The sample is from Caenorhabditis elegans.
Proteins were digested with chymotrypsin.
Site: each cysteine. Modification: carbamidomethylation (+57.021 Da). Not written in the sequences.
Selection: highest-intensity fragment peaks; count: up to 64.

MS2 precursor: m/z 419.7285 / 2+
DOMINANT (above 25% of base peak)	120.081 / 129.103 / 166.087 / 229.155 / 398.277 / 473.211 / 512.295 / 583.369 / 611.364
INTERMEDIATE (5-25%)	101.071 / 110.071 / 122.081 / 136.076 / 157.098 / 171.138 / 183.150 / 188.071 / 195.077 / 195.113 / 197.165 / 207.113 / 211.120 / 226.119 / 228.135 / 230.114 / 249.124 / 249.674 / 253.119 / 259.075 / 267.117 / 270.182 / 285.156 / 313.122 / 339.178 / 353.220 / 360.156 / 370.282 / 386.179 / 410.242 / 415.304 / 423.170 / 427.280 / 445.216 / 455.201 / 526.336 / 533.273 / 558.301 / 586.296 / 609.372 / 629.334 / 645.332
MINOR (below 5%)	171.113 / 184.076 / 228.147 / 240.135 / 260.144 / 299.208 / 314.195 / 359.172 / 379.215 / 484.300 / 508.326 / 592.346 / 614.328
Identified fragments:
166.087  y1+
313.122  y2+
299.208  b3+
398.277  b4+
526.336  b5+
249.124  y2-CH4SO+
423.170  y3-H2O+
533.273  y5-CH4SO+
508.326  b5-H2O+
609.372  b6-CH4SO+
370.282  a4+
270.182  internal-LGV
285.156  internal-GVQ
101.071  immonium Q
120.081  immonium F
Putative IDs:
1. KLGVQM[+15.9949]F: very high, 99%
PTMs: oxidation on M6
Error: +0.7 ppm
Matched intensity: 30%
Backbone bonds with an ion: 4 of 6
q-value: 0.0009
Protein match: Ethylmalonyl-CoA decarboxylase (C32E8.9, P91130)
Position in protein: 97-103
Cleavage: one end was not made by the enzyme